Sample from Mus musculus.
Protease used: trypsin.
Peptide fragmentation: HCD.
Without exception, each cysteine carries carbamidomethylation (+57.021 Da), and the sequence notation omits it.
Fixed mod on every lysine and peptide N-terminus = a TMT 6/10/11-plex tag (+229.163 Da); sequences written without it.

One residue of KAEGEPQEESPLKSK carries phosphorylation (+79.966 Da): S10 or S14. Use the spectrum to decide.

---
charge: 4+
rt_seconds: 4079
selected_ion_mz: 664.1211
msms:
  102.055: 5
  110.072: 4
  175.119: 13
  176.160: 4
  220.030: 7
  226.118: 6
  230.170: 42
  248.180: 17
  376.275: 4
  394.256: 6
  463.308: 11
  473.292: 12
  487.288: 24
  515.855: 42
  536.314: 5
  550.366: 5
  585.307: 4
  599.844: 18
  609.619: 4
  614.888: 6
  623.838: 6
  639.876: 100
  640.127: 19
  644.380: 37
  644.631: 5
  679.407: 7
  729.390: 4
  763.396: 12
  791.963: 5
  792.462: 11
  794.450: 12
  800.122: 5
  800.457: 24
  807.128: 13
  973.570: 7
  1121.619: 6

The assignment to S10 agrees with y2 at 463.308 and y5++ at 515.855, while the assignment to S14 does not. The modified site is S10, giving KAEGEPQEES[Phospho]PLKSK.

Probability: 99%
Labelled peaks: 230.170 [intact tag], 515.855 [y5++], 487.288 [b5++], 599.844 [b7++], 763.396 [b10-H3PO4++], 463.308 [y2], 679.407 [y8-H3PO4++], 973.570 [b5], 614.888 [y7-H3PO4++], 394.256 [b3++], 791.963 [y10-H3PO4++], 102.055 [E immonium], 550.366 [y6-H3PO4++], 376.275 [y1]